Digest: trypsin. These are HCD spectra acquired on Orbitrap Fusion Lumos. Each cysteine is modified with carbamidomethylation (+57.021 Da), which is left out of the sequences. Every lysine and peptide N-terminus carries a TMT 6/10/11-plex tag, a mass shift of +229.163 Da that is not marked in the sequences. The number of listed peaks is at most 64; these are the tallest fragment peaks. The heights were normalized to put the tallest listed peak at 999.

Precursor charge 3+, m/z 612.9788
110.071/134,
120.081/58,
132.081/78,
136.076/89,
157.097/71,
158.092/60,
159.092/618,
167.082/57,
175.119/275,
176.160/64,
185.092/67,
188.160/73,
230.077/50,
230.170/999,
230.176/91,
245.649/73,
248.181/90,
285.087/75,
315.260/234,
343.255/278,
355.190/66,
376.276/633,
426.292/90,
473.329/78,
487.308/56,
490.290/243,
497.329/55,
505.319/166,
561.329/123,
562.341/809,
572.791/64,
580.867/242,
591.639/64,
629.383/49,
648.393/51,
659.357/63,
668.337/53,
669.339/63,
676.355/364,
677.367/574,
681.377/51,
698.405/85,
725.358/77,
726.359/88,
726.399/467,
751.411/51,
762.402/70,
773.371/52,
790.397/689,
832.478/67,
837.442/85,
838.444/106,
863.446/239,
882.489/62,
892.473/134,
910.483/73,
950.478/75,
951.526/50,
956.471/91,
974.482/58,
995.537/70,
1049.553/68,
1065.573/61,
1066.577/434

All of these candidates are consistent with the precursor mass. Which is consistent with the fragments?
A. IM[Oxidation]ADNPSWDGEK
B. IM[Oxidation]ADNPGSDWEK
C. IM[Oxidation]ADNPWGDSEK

IM[Oxidation]ADNPSWDGEK, option A.

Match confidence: 0.99
Assigned peaks: int(PS-CO) at 157.097 | immonium W at 159.092 | int(PS-H2O) at 167.082 | int(PS) at 185.092 | int(DN) at 230.077 | tag ion at 230.170 | a1 at 315.260 | b1 at 343.255 | y1 at 376.276 | b2-CH4SO at 426.292 | y2-H2O at 487.308 | b2 at 490.290 | b3-CH4SO at 497.329 | y2 at 505.319 | b3 at 561.329 | y3 at 562.341 | y4-H2O at 659.357 | b4 at 676.355 | y4 at 677.367 | b5-CH4SO at 726.399 | a5 at 762.402 | b5-NH3 at 773.371 | b5 at 790.397 | y5 at 863.446 | b7-CH4SO at 910.483 | y6 at 950.478 | b7-H2O at 956.471 | b7 at 974.482